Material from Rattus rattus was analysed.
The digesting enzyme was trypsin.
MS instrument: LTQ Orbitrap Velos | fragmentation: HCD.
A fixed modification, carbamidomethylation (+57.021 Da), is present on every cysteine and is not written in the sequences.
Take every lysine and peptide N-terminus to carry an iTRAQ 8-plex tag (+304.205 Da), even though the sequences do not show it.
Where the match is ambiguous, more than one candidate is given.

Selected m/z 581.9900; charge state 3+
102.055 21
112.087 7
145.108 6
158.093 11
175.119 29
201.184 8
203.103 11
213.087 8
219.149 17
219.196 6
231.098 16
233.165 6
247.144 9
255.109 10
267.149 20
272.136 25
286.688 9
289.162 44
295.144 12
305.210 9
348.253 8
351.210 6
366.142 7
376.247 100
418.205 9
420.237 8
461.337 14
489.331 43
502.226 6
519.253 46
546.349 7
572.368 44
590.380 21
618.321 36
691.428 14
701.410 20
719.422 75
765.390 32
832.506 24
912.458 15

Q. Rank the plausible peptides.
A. ALTELFFVTENR [almost certain]

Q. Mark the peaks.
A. 376.247 b1, 719.422 b4, 519.253 y4, 572.368 b3-H2O, 289.162 y2, 489.331 b2, 618.321 y5, 765.390 y6, 175.119 y1, 272.136 y2-NH3, 832.506 b5, 590.380 b3, 102.055 Imm-E, 267.149 int(FF-CO), 701.410 b4-H2O, 219.149 int(FV-CO), 231.098 int(TE), 912.458 y7, 461.337 a2, 691.428 a4, 295.144 int(FF), 203.103 int(TE-CO), 158.093 y1-NH3, 418.205 y3, 247.144 int(FV), 305.210 cleaved tag, 213.087 int(TE-H2O), 348.253 a1, 112.087 Imm-R-NH3, 502.226 y4-NH3

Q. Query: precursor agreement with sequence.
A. That is an error of -1.6 ppm, since the calculated m/z is 581.9909.

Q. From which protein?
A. Zinc finger ZZ-type and EF-hand domain containing 1 (Zzef1, D3ZG78, Rattus norvegicus), residues 2902 to 2913.